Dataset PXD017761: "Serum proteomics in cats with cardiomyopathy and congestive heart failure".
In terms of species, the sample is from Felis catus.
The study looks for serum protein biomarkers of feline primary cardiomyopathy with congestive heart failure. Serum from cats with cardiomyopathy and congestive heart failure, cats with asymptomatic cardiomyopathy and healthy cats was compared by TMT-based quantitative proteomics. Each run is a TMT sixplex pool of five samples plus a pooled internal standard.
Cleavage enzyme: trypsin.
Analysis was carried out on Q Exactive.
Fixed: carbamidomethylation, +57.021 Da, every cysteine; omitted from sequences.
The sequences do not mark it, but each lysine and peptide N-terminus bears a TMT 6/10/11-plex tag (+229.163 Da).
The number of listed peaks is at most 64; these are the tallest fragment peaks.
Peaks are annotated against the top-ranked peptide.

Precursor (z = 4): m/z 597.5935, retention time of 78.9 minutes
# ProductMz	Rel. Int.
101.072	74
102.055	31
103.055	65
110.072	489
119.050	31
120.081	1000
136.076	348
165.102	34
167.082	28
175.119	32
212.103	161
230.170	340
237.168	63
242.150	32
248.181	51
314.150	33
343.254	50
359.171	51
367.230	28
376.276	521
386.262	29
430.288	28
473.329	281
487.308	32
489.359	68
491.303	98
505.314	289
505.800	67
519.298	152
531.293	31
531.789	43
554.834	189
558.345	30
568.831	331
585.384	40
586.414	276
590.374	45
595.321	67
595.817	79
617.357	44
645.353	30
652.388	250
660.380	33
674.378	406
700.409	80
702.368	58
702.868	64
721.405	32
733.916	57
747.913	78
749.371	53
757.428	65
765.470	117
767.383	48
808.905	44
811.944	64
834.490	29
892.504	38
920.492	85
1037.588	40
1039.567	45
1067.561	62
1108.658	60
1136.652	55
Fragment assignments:
y_1	376.276
y_2	505.314
y_3	652.388
y_4	765.470
b_1	367.230
b_8	1037.588
b_8²⁺	519.298
b_9	1136.652
b_9²⁺	568.831
b_10²⁺	617.357
b_11²⁺	674.378
b_12²⁺	747.913
b_13²⁺	811.944
y_2-H2O	487.308
a_9	1108.658
int PN	212.103
int QL	242.150
int PNF	359.171
immonium Q	101.072
immonium E	102.055
immonium H	110.072
immonium F	120.081
whole tag	230.170
Suggested sequence: HVRPGGGFVPNFQLFEK [99%]
Modifications: only the fixed ones
Formula: C107[13C]8H173N27[15N]2O26
Theoretical neutral mass: 2386.3316 Da
Matched intensity: 61%
Cleavages seen: 10 of 16
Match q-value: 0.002
Source protein: Glutathione peroxidase (GPX3, A0ABI7YDU6)
Protein positions: 120-136
Taxon: Felis catus
Measured neutral mass: 2386.345 Da